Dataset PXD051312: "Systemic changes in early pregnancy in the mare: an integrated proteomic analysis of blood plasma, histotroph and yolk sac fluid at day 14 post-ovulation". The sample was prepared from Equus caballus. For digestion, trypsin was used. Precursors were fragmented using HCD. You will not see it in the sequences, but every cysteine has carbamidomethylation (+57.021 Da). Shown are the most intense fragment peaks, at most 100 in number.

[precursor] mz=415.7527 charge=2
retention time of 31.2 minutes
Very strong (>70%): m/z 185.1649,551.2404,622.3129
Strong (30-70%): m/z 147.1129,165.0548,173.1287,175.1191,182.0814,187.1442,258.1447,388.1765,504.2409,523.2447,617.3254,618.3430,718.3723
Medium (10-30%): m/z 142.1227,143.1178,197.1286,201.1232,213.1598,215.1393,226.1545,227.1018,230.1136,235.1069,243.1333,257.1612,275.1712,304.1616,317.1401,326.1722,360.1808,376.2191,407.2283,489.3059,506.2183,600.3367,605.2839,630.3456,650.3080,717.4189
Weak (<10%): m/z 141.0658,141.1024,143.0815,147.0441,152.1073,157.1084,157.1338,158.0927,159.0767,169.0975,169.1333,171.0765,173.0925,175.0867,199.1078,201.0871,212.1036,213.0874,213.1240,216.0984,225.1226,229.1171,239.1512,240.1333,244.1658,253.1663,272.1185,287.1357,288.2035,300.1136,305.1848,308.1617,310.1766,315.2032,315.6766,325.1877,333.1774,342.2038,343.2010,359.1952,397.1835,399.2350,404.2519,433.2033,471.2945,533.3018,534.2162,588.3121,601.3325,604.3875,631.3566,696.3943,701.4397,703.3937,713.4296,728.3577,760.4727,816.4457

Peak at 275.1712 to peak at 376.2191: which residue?
The separation is 101.0479, consistent with threonine (T) at residue mass 101.0477.

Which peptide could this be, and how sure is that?
LVELTQK (confidence 99%)

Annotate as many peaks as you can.
- 147.11: y1+
- 275.17: y2+
- 376.22: y3+
- 489.31: y4+
- 618.34: y5+
- 717.42: y6+
- 213.16: b2+
- 342.20: b3+
- 257.16: y2-H2O+
- 258.14: y2-NH3+
- 359.20: y3-NH3+
- 471.29: y4-H2O+
- 600.34: y5-H2O+
- 185.16: a2+

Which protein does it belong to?
Leucine-rich PPR motif-containing protein, mitochondrial (LRPPRC, F6YN63), residues 928 to 934 (not unique: other genes encoding it, 1).

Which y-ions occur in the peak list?
y1, y2, y3, y4, y5 and y6.

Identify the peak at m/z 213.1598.
The identity of the m/z 213.1598 peak is b2+: the first 2 residues (LV), charge 1+.